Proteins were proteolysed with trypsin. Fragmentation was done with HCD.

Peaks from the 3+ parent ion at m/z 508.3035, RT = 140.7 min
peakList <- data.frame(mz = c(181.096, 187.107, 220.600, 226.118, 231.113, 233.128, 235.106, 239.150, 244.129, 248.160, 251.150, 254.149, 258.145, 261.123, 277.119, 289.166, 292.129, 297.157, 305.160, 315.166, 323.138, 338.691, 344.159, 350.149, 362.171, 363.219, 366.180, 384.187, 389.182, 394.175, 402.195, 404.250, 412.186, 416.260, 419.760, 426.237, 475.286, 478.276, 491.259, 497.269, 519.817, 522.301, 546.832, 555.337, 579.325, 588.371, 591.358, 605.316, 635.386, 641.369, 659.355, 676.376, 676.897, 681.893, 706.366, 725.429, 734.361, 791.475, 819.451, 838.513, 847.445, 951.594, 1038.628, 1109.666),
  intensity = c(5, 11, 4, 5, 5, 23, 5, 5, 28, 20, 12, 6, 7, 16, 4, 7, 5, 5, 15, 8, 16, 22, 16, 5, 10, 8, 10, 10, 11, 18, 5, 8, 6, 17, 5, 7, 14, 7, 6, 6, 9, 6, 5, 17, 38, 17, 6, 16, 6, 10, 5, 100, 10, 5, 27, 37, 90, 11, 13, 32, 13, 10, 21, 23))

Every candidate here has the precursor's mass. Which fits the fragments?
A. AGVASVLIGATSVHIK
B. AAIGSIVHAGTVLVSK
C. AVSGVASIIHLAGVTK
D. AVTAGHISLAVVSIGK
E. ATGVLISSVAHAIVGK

C. Ion types: b and y; matched: 2 for A, 0 for B, 16 for C, 2 for D and 0 for E.

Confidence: 99%
Interpreted peaks:
725.429	y7
838.513	y8
244.129	internal VSG
1109.666	y11
1038.628	y10
248.160	y2
588.371	y6
555.337	y11 2+
475.286	y5
951.594	y9
676.897	y14 2+
519.817	y10 2+
404.250	y4
363.219	y7 2+
315.166	b4
258.145	b3
297.157	b4-H2O
226.118	internal VSG-H2O
419.760	y8 2+
Probable second peptide in the scan: VRYWELPYQLR/3 at m/z 508.28, with y3 416.260, y4 579.325, b4 605.316, y5 676.376, b5 734.361, b6 847.445